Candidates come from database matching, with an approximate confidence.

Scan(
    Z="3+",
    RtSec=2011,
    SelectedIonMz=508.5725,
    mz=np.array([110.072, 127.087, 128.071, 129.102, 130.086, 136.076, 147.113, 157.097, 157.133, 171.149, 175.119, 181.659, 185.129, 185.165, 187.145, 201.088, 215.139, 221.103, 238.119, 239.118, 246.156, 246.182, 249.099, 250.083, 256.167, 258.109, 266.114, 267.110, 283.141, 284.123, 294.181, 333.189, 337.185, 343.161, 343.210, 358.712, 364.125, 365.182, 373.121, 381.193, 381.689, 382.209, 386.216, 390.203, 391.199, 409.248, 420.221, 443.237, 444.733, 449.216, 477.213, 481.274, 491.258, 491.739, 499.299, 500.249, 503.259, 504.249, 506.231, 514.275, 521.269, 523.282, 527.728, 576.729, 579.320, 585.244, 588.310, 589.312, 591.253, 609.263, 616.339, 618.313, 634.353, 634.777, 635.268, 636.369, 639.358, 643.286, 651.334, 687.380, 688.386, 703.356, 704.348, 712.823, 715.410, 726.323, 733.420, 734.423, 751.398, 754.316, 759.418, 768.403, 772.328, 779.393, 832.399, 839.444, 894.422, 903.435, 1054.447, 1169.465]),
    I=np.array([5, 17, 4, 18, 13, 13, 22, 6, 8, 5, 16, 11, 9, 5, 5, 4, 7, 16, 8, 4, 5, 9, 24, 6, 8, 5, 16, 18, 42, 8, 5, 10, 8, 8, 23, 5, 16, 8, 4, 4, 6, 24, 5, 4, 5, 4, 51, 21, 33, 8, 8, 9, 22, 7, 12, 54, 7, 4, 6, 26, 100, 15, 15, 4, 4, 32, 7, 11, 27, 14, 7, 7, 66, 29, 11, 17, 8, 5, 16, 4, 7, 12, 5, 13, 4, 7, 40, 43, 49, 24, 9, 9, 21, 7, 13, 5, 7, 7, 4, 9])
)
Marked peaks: 175.119 [y1 +R] | 386.216 [y4 +GPG] | 443.237 [y5 +G] | 514.275 [y6 +A] | 651.334 [y7 +H] | 779.393 [y8 +Q] | 390.203 [y8(2+)] | 894.422 [y9 +D] | 1054.447 [y10 +C[Carbamidomethyl]] | 527.728 [y10(2+)] | 585.244 [y11(2+) +D] | 634.777 [y12(2+) +V] | 712.823 [y14(2+) +GV] | 157.097 [b2 +VG] | 256.167 [b3 +V] | 381.689 [y8-17(2+)] | 576.729 [y11-17(2+)] | 129.102 [a2] | 110.072 [Imm-H]
Call: VGVVDC[Carbamidomethyl]DQHAGGPGR
Certainty: near certain, 99%
PTMs: carbamidomethylation on C6
Chemical formula: C61H98N22O22S
Precursor error: +0.7 ppm
Share of listed intensity explained: 17%
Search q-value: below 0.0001
Probably mixed in: EHDLNYVK, 2+, precursor 509.25. Ions: 147.113 [y1] | 246.182 [y2] | 267.110 [b2] | 409.248 [y3] | 609.263 [b5] | 636.369 [y5] | 751.398 [y6] | 772.328 [b6]

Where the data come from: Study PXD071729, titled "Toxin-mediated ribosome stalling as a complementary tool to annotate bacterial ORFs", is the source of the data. Biological source: Mycobacterium tuberculosis H37Rv. Protein digestion was performed with trypsin. Run on Orbitrap Eclipse.